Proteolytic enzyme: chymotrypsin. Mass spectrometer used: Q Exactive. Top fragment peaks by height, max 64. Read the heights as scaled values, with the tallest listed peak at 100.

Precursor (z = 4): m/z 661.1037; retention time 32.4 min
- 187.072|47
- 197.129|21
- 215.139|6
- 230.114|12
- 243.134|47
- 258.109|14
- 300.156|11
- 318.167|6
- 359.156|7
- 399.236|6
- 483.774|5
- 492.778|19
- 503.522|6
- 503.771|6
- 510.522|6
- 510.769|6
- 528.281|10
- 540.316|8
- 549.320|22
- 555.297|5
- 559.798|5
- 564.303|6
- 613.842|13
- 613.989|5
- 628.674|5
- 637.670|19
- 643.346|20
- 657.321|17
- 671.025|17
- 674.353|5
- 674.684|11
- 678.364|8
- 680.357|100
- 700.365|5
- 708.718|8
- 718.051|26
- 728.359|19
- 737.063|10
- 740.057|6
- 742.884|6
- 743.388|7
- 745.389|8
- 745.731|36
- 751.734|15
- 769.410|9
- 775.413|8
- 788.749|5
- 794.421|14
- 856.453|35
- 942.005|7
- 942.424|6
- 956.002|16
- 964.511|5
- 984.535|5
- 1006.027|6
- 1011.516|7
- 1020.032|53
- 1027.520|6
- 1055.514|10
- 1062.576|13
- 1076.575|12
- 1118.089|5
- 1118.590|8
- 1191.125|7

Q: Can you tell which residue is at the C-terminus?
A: Leucine or isoleucine, symbol L/I.

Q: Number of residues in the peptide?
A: 23 residues.

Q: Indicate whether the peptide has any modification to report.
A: The answer is no.

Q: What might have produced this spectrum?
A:
- RLEEEAKKLEEEARQAQITAGEL, probability 99%

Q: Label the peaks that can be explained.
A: 187.072: internal-GE, 197.129: internal-IT-H2O, 215.139: internal-IT, 230.114: internal-TAG, 243.134: y2-H2O, 258.109: internal-AGE, 300.156: y3-H2O, 318.167: y3, 359.156: internal-TAGE, 399.236: b3, 483.774: b8-H2O++, 492.778: b8++, 528.281: b4, 540.316: b9-H2O++, 549.320: b9++, 613.842: b10++, 613.989: b15+++, 637.670: b16+++, 657.321: b5, 678.364: b11++, 680.357: b17+++, 700.365: a6, 718.051: b18+++, 728.359: b6, 742.884: b12++, 743.388: b12++ isotope, 751.734: b19+++, 775.413: b20+++, 794.421: b21+++, 856.453: b7, 956.002: b16++, 1011.516: b17-NH3++, 1020.032: b17++, 1076.575: b18++, 1118.089: b19-H2O++, 1118.590: b19-NH3++, 1191.125: b21++